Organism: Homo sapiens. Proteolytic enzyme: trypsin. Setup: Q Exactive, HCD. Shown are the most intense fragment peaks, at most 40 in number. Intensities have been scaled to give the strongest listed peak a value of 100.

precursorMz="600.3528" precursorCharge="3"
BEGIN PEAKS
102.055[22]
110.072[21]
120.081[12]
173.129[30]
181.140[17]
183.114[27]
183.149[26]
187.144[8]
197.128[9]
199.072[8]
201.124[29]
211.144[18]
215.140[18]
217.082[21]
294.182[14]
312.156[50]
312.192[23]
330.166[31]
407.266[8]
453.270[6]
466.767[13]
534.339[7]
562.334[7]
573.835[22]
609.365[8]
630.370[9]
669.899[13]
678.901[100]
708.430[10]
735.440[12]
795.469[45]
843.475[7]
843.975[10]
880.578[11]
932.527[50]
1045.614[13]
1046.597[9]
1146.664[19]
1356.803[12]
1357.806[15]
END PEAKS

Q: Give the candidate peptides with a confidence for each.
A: LSEIPLTLHSVSELVR(+6) - confident

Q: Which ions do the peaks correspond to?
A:
- 181.140: y1
- 609.365: y5
- 708.430: y6
- 795.469: y7
- 932.527: y8
- 466.767: y8^2
- 1045.614: y9
- 1146.664: y10
- 573.835: y10^2
- 630.370: y11^2
- 1356.803: y12
- 678.901: y12^2
- 735.440: y13^2
- 843.475: y15^2
- 201.124: b2
- 330.166: b3
- 669.899: y12-H2O^2
- 183.114: b2-H2O
- 312.156: b3-H2O
- 173.129: a2
- 183.149: int(IP-CO)
- 187.144: int(LT-CO)
- 197.128: int(LT-H2O)
- 199.072: int(SE-H2O)
- 211.144: int(IP)
- 215.140: int(LT)
- 217.082: int(SE)
- 294.182: int(PLT-H2O)
- 312.192: int(PLT)
- 453.270: int(EIPL)
- 562.334: int(PLTLH)
- 102.055: Imm-E
- 110.072: Imm-H
- 843.975: y15^2 13C
- 1357.806: y12 13C

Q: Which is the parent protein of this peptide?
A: Tyrosine-protein kinase BAZ1B (BAZ1B, Q9UIG0), residues 678 to 693.

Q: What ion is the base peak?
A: At m/z 678.901: y12^2, corresponding to the last 12 residues (PLTLHSVSELVR), charge 2+.